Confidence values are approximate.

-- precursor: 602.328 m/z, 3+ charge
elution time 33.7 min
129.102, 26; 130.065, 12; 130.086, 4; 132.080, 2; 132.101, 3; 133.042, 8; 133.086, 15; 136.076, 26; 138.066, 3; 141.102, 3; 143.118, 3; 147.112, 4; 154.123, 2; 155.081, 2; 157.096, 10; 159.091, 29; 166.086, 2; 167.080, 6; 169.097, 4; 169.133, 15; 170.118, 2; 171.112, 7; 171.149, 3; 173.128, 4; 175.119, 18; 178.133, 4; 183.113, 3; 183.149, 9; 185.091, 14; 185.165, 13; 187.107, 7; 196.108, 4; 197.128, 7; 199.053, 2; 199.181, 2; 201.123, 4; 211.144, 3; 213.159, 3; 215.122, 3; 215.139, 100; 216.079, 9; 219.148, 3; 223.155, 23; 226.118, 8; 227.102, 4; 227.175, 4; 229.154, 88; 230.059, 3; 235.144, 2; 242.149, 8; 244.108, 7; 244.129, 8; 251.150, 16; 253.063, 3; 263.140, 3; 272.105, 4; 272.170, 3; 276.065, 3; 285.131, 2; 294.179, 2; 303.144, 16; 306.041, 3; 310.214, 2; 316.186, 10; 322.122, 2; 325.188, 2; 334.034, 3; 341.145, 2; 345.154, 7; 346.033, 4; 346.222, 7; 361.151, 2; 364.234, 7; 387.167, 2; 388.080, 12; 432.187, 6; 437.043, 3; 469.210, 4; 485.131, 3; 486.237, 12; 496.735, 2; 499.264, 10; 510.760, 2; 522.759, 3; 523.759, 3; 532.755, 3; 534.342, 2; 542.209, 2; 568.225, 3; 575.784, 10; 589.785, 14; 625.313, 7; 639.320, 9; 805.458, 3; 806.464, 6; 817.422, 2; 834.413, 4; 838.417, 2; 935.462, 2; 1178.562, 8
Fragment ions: 132.101 = y1; 159.091 = imm W; 211.144 = y2-H2O; 226.118 = b5-H2O++; 229.154 = y2; 316.186 = y3; 341.145 = b4; 345.154 = TGW internal; 496.735 = b10++; 589.785 = b11++; 639.320 = b12++; 834.413 = b8; 935.462 = b9; 1178.562 = b11
Best candidate: GGPEKHEVTGWVLVSPL
Posterior probability: 99%
PTMs: none
Molecular formula: C83H129N21O24
Monoisotopic mass: 1803.9519 Da
Share of listed intensity explained: 24%
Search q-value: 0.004
Protein match: Insulin-like growth factor-binding protein 7 (IGFBP7, Q16270)
Organism: Homo sapiens
Precursor neutral mass: 1803.962 Da
Peptide ends: one end was not made by the enzyme
Stretches of unproven order: G1-E4, K5-V8, L13-V14

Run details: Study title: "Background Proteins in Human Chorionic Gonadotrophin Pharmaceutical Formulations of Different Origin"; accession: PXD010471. Source species: Homo sapiens. The study surveys proteins other than human chorionic gonadotrophin in commercial hCG pharmaceutical formulations. Several batches of urine-derived products and one recombinant product were digested and analysed by shotgun proteomics to identify contaminating urinary proteins. The protease here was trypsin. The mass spectrometer used was Q Exactive, with HCD as the fragmentation method.